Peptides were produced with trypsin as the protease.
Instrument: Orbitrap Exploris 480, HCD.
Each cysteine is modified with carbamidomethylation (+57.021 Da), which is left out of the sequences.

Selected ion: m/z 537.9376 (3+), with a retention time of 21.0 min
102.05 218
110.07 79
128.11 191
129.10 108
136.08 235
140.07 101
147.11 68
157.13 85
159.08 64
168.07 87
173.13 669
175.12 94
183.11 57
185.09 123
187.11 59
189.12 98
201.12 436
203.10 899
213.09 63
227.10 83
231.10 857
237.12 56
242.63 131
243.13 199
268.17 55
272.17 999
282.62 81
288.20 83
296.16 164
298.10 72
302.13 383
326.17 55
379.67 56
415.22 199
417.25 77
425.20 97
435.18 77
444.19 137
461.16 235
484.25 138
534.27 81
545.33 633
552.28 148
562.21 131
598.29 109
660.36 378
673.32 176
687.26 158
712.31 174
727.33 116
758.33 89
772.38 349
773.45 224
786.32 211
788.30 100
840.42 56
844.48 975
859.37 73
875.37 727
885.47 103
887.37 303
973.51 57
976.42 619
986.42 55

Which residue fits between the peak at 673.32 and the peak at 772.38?
The match is valine (V): gap 99.06, residue mass 99.07.

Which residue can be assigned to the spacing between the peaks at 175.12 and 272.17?
The two peaks differ by 97.05; this matches proline (P), residue mass 97.05.

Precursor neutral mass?
1610.791 Da [(m/z − 1.00728) × 3].

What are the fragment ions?
175.12 (y1), 272.17 (y2), 484.25 (y4), 242.63 (y4^2), 598.29 (y5), 727.33 (y6), 840.42 (y7), 673.32 (b6), 772.38 (b7), 885.47 (b8), 183.11 (b2-NH3), 102.05 (imm E)

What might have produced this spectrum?
KAQTDEVLENPDPR, probability 99%

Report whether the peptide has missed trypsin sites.
The chain stayed uncut after K1, which makes 1.

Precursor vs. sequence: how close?
We calculate m/z 537.9373, so the error is +0.6 ppm.